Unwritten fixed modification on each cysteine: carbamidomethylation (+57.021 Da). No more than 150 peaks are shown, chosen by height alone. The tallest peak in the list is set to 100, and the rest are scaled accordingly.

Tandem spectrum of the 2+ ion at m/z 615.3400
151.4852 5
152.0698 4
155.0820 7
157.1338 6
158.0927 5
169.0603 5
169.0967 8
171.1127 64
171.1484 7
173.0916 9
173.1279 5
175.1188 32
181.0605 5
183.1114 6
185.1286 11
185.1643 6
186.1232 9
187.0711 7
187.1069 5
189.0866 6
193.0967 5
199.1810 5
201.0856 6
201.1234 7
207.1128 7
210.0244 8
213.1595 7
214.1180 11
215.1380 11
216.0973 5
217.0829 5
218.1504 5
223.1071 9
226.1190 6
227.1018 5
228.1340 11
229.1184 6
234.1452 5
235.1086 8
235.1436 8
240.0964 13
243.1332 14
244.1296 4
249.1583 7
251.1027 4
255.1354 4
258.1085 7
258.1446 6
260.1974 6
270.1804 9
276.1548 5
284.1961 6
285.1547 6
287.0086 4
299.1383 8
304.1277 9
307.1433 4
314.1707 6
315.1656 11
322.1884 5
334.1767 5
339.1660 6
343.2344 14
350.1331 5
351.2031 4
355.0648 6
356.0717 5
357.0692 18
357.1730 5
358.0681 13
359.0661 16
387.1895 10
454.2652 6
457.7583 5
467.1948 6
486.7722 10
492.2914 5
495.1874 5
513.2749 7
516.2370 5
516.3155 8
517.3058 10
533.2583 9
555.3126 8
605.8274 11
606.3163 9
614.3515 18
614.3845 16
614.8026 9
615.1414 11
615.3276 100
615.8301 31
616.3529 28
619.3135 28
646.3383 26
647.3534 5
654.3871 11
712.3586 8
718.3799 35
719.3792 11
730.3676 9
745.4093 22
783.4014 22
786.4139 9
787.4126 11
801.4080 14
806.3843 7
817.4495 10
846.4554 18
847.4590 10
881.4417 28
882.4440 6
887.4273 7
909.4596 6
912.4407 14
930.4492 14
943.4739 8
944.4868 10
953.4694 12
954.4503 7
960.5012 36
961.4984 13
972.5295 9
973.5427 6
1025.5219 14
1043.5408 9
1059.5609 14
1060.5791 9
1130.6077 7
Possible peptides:
1. VAVNTVIQEEK (99%)
Molecular formula: C53H92N14O19; Theoretical neutral mass: 1228.6663 Da; Observed mass: 1228.665 Da; Order not fixed by the main ion series: Q8-E9, E10-K11
Ion assignments:
b2	171.1127
y2-H2O	258.1446
b3	270.1804
y2	276.1548
internal-AVN	285.1547
y5-NH3++	315.1656
y3-H2O	387.1895
y4-NH3	516.2370
y4	533.2583
y5	646.3383
y6	745.4093
y7	846.4554
y7 iso1	847.4590
y8-NH3	943.4739
y8	960.5012
y8 iso1	961.4984
y9	1059.5609
y10	1130.6077

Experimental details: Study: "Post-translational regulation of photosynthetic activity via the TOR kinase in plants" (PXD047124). Origin (species): Nicotiana benthamiana. Sample details: material: leaf; treatment: biotin labelling; time: 30 min; extract: streptavidin enrichment of biotinylated proteins. Digestion was done with trypsin. Instrument used: Q Exactive. Fragmentation used: HCD.